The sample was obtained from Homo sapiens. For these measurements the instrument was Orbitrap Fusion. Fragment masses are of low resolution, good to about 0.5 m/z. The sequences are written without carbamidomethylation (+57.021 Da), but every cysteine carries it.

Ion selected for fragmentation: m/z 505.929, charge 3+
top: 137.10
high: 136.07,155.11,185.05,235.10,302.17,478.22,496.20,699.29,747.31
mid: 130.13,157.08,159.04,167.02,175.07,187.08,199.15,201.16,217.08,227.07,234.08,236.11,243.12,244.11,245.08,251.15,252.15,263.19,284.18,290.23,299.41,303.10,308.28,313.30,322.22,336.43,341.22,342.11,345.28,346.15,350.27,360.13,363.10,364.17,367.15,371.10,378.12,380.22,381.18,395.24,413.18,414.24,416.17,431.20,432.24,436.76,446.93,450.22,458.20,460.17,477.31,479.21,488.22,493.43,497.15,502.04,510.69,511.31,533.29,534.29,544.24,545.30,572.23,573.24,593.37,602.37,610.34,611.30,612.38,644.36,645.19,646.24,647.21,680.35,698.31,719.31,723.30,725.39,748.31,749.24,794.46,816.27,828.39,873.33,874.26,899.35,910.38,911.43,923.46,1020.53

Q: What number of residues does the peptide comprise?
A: Its length is 12 residues.

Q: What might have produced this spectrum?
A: K[Label:13C(6)15N(2)]DEDPENK[Label:13C(6)15N(2)]IEFK[Label:13C(6)15N(2)]
Confidence in the match: 0.99
Not ruled out: -

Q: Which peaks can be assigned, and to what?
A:
- 137.10: y1-H2O+
- 155.11: y1+
- 234.08: b2-H2O+
- 235.10: b2-NH3+
- 252.15: b2+
- 284.18: y2-H2O+
- 302.17: y2+
- 413.18: y3-H2O+
- 431.20: y3+
- 496.20: b4+
- 497.15: b4+ M+1
- 510.69: y8++
- 544.24: y4+
- 545.30: y4+ M+1
- 593.37: b5+
- 680.35: y5+
- 794.46: y6+
- 923.46: y7+
- 1020.53: y8+

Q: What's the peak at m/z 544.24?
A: m/z 544.24, ion y4+, the last 4 residues (IEFK), charge 1+.

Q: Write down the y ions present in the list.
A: y1, y2, y3, y4, y5, y6, y7 and y8.